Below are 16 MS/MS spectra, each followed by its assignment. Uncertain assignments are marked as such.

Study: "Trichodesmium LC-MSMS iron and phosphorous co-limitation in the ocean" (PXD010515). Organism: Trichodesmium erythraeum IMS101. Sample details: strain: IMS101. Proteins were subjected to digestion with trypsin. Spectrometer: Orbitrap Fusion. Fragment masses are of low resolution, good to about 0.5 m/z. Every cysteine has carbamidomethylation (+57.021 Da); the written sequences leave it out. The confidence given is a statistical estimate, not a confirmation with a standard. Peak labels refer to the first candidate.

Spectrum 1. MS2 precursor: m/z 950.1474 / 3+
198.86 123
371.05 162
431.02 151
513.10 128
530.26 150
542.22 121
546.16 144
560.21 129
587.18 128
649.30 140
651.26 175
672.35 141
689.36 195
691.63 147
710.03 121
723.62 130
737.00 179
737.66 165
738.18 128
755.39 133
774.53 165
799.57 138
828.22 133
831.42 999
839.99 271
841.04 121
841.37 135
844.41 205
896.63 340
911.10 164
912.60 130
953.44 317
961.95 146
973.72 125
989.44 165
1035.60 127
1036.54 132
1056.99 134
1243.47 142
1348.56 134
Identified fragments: no assignments
Candidates, best first: unknown
Precursor neutral mass: 2847.420 Da

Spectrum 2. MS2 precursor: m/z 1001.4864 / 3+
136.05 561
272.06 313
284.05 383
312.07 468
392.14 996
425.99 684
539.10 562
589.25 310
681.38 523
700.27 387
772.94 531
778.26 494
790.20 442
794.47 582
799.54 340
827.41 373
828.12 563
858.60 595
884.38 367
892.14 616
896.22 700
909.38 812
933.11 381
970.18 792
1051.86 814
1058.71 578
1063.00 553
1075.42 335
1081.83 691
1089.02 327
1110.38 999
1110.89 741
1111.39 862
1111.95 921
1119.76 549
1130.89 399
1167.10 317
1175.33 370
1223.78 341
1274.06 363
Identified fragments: no assignments
Candidates, best first: not identified
Precursor neutral mass: 3001.437 Da

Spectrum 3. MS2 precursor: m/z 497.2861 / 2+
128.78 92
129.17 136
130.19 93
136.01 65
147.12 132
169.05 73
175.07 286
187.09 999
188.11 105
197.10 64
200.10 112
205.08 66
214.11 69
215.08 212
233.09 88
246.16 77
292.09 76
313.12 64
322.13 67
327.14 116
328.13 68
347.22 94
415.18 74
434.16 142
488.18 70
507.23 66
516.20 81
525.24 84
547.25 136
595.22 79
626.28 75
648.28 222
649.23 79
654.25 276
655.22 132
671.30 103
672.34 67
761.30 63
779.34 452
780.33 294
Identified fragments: no assignments
Candidates, best first: none found
Precursor neutral mass: 992.558 Da

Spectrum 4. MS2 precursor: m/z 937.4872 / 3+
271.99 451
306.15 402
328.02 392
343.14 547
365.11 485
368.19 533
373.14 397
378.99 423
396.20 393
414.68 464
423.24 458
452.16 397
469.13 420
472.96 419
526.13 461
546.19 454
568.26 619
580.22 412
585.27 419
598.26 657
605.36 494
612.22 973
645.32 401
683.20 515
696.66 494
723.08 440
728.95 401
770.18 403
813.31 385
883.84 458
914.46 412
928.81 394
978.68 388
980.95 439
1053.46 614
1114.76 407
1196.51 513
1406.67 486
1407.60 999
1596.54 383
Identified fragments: no assignments
Candidates, best first: no reliable match
Precursor neutral mass: 2809.440 Da

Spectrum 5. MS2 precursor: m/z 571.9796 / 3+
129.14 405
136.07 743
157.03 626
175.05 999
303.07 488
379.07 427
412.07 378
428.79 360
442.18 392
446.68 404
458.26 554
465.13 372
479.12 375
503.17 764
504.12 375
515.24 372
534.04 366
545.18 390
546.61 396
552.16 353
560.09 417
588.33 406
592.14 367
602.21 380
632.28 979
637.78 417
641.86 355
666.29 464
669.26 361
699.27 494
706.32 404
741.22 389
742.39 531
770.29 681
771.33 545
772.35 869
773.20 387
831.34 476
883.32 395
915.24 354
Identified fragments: no assignments
Candidates, best first: no reliable match
Precursor neutral mass: 1712.917 Da

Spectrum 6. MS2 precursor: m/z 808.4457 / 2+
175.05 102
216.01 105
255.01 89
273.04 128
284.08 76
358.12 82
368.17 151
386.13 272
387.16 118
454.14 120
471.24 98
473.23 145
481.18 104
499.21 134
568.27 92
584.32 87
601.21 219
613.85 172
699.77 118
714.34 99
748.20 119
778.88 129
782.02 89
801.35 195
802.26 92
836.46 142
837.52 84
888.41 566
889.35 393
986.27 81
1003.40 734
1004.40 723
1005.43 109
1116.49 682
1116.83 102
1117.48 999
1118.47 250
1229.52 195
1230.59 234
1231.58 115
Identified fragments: no assignments
Candidates, best first: no confident match
Precursor neutral mass: 1614.877 Da

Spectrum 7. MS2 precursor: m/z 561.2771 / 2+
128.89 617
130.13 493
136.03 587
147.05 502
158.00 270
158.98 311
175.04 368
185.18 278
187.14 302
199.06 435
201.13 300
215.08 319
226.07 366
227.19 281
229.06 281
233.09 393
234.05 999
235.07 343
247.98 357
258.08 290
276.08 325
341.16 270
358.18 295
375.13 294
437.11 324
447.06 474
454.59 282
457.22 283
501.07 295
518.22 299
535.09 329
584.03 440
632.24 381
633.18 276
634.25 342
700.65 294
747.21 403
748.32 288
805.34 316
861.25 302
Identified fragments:
- 147.05: y1 +K
- 276.08: y2 +E
- 632.24: y5 +LQD
- 747.21: y6 +D
- 375.13: b3 +NFI
- 258.08: y2-H2O
- 501.07: y4-H2O
- 358.18: b3-NH3
- 234.05: a2
Candidates, best first: {"NFIDLQDEK": 0.80, "something unlisted": 0.20}
Precursor neutral mass: 1120.540 Da

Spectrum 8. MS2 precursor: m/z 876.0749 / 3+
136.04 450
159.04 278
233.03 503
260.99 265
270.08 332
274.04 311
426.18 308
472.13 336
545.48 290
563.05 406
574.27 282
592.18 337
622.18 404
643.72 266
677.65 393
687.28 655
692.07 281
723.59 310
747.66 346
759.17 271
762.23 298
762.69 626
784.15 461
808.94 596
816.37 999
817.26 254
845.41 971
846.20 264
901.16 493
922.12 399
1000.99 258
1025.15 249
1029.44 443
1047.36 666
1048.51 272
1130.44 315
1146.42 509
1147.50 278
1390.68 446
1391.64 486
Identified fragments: no assignments
Candidates, best first: no confident match
Precursor neutral mass: 2625.203 Da

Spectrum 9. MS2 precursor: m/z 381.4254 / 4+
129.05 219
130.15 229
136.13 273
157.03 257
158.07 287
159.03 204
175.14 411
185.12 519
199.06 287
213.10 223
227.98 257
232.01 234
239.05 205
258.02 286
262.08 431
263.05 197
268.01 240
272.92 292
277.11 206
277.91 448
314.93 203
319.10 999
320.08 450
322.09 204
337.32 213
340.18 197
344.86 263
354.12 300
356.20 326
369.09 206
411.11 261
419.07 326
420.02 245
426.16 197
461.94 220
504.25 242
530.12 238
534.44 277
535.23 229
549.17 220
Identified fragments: no assignments
Candidates, best first: unidentified
Precursor neutral mass: 1521.672 Da

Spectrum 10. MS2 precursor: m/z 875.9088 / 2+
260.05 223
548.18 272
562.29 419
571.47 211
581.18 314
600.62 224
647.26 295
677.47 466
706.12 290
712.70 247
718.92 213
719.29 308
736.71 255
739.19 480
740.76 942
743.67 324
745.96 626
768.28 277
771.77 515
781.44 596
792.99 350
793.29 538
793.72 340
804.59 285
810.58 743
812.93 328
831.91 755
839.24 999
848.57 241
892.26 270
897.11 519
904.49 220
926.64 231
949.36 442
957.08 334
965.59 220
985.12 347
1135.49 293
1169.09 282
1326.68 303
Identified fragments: no assignments
Candidates, best first: unidentified
Precursor neutral mass: 1749.803 Da

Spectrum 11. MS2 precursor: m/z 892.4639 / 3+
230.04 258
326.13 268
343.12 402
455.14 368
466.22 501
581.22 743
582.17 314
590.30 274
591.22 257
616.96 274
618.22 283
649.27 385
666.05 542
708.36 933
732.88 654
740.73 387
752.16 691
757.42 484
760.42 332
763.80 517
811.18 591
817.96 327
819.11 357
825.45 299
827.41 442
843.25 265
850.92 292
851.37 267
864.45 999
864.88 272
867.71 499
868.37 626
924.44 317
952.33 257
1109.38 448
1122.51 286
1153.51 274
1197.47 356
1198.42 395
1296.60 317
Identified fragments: no assignments
Candidates, best first: not identified
Precursor neutral mass: 2674.370 Da

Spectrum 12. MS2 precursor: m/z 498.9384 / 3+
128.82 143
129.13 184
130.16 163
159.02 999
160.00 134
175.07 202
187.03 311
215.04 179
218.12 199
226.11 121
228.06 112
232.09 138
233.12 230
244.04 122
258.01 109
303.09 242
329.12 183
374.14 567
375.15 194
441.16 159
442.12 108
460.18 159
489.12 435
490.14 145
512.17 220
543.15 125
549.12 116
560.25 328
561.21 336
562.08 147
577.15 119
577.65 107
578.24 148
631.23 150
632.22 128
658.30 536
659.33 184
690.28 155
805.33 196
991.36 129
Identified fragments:
- 218.12: y2 +AK
- 460.18: y4 +LE
- 561.21: y5 +T
- 658.30: y6 +P
- 805.33: y7 +F
- 991.36: y8 +W
- 560.25: y9^2+ +K
- 374.14: y9^3+
- 690.28: b5
- 329.12: y3-H2O
- 543.15: y5-H2O
- 233.12: a2
- 159.02: imm(W)
- 562.08: y5 M+1
- 659.33: y6 M+1
Candidates, best first: {"LFDKWFPTLEAK": 0.99}
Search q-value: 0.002; From protein: TPM domain-containing protein (Tery_0033, Q11AC1); Species: Trichodesmium erythraeum; Precursor neutral mass: 1493.793 Da

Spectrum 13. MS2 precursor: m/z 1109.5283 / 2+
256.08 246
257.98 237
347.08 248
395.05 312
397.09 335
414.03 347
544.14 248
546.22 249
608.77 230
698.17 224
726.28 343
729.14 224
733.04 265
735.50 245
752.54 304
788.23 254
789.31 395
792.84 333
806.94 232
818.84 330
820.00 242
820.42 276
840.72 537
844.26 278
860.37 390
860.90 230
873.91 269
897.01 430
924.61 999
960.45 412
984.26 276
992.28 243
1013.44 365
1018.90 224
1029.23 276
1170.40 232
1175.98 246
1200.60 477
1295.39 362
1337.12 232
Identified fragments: no assignments
Candidates, best first: no confident match
Precursor neutral mass: 2217.042 Da

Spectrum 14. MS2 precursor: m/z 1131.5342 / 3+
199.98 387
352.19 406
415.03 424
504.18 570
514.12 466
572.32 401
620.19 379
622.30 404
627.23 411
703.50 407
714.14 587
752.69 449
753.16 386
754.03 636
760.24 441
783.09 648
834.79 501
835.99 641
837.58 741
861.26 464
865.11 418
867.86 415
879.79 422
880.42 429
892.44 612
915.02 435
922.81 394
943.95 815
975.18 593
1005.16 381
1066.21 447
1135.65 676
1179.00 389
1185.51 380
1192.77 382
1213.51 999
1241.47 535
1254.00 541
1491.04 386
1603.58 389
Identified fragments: no assignments
Candidates, best first: unknown
Precursor neutral mass: 3391.581 Da

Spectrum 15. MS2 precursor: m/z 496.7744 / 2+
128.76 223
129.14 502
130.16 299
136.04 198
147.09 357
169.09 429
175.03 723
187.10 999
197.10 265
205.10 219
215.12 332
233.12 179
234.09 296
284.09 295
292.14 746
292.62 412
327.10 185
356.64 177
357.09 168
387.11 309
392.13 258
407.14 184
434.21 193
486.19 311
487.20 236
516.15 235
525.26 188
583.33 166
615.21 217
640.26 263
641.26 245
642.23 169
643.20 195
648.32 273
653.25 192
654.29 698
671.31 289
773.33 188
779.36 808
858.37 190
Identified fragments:
- 175.03: y1 +R
- 671.31: b6
- 392.13: y3-NH3
- 653.25: b6-H2O
- 215.12: a2
Candidates, best first: {"LELDLSFR": 0.20, "TISKNATEK isolated at M+1": 0.05, "something unlisted": 0.75}
More than one peptide fits the precursor and some of the fragments.
Precursor neutral mass: 991.534 Da

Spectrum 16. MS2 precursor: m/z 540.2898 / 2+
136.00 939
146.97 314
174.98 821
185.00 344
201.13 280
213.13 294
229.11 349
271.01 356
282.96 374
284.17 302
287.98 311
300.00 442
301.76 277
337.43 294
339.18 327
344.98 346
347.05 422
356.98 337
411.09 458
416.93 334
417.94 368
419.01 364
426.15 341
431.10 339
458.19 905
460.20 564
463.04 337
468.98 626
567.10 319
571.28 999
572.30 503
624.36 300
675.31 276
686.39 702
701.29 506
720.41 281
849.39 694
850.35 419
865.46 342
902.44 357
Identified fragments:
- 174.98: y1 +R
- 287.98: y2 +L
- 458.19: y4 +GL
- 571.28: y5 +I
- 686.39: y6 +D
- 849.39: y7 +Y
- 213.13: b2-H2O
- 136.00: imm(Y)
- 572.30: y5 M+1
- 850.35: y7 M+1
Candidates, best first: {"ETYDIGLLR": 0.98}
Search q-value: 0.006; From protein: Ribosomal RNA small subunit methyltransferase G (rsmG, Q10Y54); Species: Trichodesmium erythraeum; Precursor neutral mass: 1078.565 Da